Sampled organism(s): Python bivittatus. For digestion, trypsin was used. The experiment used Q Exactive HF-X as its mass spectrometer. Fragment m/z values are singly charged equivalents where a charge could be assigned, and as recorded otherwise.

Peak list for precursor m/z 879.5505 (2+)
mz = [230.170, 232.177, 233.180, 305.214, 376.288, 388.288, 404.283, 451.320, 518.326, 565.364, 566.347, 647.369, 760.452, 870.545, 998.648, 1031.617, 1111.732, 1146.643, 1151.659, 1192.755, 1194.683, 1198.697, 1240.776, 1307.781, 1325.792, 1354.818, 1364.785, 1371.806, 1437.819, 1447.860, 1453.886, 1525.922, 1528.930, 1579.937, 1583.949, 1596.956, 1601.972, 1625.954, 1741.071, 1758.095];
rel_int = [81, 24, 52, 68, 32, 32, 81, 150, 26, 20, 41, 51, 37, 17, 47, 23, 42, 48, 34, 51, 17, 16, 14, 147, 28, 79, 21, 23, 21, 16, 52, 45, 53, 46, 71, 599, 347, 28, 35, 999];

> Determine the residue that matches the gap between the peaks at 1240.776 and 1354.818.
Taking the difference yields 114.042, in agreement with asparagine (N), residue mass 114.043.

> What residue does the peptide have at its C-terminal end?
Lysine [K].

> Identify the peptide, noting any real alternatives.
  [+304.2071]-VNELK[+304.2071]DK[+304.2071] [99%]

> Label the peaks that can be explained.
mz,ion
305.21,whole tag
376.29,a1
404.28,b1
451.32,y1
518.33,b2
566.35,y2
647.37,b3
760.45,b4
870.55,precursor-H2O++
998.65,y3
1111.73,y4
1192.76,b5
1240.78,y5
1307.78,b6
1354.82,y6
1758.10,precursor

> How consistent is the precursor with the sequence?
The expected m/z is 879.5507, making the error -0.2 ppm.